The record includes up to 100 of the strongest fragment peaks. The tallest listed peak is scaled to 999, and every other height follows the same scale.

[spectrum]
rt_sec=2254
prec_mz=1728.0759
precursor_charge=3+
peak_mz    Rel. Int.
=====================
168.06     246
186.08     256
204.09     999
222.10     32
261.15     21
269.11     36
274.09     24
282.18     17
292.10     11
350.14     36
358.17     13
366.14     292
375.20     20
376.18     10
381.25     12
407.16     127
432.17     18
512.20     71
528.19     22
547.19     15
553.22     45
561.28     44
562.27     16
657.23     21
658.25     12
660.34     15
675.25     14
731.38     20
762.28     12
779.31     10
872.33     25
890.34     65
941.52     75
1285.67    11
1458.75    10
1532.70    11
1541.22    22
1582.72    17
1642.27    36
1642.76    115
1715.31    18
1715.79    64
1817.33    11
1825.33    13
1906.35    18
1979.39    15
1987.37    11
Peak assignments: no assignments
Potential peptides: no reliable match

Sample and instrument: Enzyme: trypsin. Fragmentation: HCD.